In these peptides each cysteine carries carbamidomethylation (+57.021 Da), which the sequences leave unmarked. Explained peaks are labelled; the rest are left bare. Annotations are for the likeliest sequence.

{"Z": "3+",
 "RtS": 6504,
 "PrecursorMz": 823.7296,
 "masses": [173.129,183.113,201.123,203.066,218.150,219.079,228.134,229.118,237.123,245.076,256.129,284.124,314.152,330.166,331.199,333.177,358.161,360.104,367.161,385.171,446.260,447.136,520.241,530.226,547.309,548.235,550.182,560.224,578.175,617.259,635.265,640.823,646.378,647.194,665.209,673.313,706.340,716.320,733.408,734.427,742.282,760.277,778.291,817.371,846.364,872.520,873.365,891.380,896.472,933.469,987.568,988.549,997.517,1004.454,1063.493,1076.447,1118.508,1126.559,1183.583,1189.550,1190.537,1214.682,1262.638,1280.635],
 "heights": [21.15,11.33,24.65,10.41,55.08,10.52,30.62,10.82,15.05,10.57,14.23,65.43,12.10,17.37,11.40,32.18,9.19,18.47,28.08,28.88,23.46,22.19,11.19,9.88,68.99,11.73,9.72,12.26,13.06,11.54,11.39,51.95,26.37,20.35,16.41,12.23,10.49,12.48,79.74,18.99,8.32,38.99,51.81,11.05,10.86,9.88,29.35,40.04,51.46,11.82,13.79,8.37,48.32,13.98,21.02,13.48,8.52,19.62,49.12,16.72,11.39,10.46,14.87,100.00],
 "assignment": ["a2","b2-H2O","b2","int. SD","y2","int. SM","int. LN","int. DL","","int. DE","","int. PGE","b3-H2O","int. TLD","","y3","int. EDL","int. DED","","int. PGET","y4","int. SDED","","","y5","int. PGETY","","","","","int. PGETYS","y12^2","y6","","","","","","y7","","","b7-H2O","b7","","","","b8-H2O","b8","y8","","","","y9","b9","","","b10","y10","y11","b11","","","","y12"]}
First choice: ISMSDEDLLNAPGETYSVTLDAK
Probability: 98%
Competing matches: none found
Modifications: none | Molecular formula: C105H169N25O41S | Theoretical neutral mass: 2468.1629 Da | Precursor mass error: +1.7 ppm | Share of listed intensity explained: 75% | Bond coverage: 16 of 22 | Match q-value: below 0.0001 | Observed mass: 2468.167 Da | Order not fixed by the main ion series: I1-S2, M3-D7, A22-K23

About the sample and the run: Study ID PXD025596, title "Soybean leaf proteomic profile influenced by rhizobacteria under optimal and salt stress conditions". The sample originates from Glycine max. Conditions of this sample: material: leaf; setting: growth chamber, vermiculite; time: 28 days after planting. Proteins were proteolysed with trypsin. Spectra were acquired on Q Exactive HF.